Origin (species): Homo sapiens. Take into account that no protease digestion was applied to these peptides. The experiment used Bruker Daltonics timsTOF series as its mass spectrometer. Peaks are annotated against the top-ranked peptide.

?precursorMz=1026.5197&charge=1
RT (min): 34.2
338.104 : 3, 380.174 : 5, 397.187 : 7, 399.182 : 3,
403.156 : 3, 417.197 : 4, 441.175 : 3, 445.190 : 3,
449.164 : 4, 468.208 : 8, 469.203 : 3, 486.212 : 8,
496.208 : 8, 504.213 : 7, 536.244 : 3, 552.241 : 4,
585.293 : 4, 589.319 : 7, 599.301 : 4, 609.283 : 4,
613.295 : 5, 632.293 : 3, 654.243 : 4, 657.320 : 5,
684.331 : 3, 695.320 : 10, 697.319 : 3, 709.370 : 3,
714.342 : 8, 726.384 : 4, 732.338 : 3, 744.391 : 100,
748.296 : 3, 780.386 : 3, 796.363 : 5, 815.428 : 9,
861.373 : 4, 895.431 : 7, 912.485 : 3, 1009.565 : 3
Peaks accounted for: y7+ at 744.391, y8+ at 815.428, y9+ at 912.485, b7+ at 695.320, b8+ at 796.363, b9+ at 895.431, y7-H2O+ at 726.384, internal APPM at 397.187, internal PPMSTV at 613.295
Peptide candidates:
1. NPAPPMSTVI (prob. 0.99)
PTMs: none | Chemical formula: C45H75N11O14S | Precursor error: -8.9 ppm | Explained intensity: 53% | Cleavages seen: 6 of 9 | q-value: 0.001 | Protein: Interferon-induced transmembrane protein 2 (IFITM2, Q01629) | Protein positions: 36-45 | Protein's organism: Homo sapiens | Measured neutral mass: 1025.512 Da | Stretches of unproven order: P4-S7